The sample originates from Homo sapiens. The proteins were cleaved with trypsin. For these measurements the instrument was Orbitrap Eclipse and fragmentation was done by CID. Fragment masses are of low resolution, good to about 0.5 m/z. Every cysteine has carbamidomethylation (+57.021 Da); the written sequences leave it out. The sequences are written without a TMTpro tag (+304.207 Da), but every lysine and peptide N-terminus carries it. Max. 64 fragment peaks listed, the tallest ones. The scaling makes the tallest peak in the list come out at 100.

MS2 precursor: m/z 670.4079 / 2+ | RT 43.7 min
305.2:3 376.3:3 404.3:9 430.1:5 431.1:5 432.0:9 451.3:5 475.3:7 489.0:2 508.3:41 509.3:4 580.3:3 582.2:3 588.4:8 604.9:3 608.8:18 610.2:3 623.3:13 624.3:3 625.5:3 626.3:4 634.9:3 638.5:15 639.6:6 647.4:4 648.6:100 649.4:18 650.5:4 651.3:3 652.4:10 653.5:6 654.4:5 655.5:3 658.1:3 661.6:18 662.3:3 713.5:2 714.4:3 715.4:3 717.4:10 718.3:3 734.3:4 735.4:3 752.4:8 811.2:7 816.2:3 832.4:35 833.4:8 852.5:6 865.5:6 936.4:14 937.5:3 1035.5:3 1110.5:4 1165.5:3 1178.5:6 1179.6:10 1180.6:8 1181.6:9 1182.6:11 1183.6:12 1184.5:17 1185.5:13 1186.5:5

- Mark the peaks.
  - 451.3: y1 +K
- 508.3: y2 +G
- 623.3: y3 +D
- 752.4: y4 +E
- 865.5: y5 +L
- 936.4: y6 +A
- 404.3: b1 +V
- 475.3: b2 +A
- 588.4: b3 +L
- 717.4: b4 +E
- 832.4: b5 +D
- 734.3: y4-18
- 376.3: a1
- 661.6: parent-18^2
- 509.3: y2 iso1
- 624.3: y3 iso1
- 718.3: b4 iso1
- 833.4: b5 iso1
- 937.5: y6 iso1

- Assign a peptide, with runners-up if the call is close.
  VALEDGK [0.99]

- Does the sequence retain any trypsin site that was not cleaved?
  The peptide contains none.